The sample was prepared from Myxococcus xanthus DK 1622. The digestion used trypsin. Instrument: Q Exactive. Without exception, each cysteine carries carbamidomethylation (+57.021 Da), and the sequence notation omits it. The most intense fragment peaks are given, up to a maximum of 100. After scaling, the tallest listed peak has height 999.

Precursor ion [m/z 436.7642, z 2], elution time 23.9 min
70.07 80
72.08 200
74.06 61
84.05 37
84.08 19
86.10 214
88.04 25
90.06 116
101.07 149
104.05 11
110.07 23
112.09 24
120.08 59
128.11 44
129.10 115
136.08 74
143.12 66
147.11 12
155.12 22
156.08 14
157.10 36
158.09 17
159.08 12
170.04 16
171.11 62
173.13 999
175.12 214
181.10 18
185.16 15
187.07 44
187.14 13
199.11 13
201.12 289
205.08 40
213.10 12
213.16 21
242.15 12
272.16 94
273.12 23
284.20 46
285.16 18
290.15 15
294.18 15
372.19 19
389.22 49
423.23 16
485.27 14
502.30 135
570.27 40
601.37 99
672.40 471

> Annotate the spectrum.
175.12 is y1 +R, 290.15 is y2 +D, 389.22 is y3 +V, 502.30 is y4 +L, 601.37 is y5 +V, 672.40 is y6 +A, 201.12 is b2 +TV, 272.16 is b3 +A, 158.09 is y1-NH3, 273.12 is y2-NH3, 372.19 is y3-NH3, 485.27 is y4-NH3, 74.06 is a1, 173.13 is a2, 143.12 is internal-VA-CO, 171.11 is internal-VA, 185.16 is internal-VL-CO, 213.16 is internal-VL, 284.20 is internal-AVL, 72.08 is imm. V, 86.10 is imm. L/I, 88.04 is imm. D, 112.09 is imm. R-NH3

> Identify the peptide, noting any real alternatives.
TVAVLVDR [0.99]

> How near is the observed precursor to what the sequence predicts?
The calculated m/z equals 436.7636; accordingly, the error equals +1.3 ppm.